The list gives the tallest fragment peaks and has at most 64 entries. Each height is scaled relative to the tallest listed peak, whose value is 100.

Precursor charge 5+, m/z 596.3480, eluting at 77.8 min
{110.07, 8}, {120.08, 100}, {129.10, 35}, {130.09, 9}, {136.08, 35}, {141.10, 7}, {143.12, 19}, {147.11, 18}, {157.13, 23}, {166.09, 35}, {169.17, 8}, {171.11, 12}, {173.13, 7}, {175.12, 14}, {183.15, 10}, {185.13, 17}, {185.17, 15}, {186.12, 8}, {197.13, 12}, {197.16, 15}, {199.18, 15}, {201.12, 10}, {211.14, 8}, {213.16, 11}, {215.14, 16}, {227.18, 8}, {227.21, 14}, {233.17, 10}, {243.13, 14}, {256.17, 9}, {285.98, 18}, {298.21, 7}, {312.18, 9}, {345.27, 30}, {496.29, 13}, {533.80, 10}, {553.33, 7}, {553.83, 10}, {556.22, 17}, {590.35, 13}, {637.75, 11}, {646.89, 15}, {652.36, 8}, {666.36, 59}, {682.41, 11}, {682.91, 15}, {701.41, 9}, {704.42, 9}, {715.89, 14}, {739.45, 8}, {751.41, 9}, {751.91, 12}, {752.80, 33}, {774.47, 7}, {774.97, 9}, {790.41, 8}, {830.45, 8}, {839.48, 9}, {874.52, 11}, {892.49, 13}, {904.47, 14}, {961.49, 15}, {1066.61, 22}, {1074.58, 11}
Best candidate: LEGKPRPGVGPQDVALAIIGAVFKNGFVK
Certainty: 90%
Lower-ranked matches: n/a
PTMs: none | Calculated mass: 2976.6913 Da | Error: +4.1 ppm | Share of listed intensity explained: 44% | Bonds covered: 12 of 28 | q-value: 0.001 | Stretches of unproven order: L1-E2, G3-G10, P11-D13, G20-V22, F23-G26, F27-V28
Ion assignments: 120.08 is F immonium; 129.10 is y1-H2O; 130.09 is y1-NH3; 147.11 is y1; 197.13 is y3^2; 215.14 is a2; 243.13 is b2; 256.17 is internal ALA; 298.21 is internal LAI; 496.29 is b10^2; 533.80 is y10^2; 590.35 is y11^2; 646.89 is y12^2; 666.36 is b13^2; 682.41 is y13^2; 682.91 is y13^2 isotope; 715.89 is b14^2; 751.41 is b15^2; 751.91 is b15^2 isotope; 774.47 is y15^2; 774.97 is y15^2 isotope; 839.48 is y7; 1066.61 is y10

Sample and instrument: The sample was digested using trypsin. MS2 spectra: HCD, acquired on Orbitrap Exploris 480.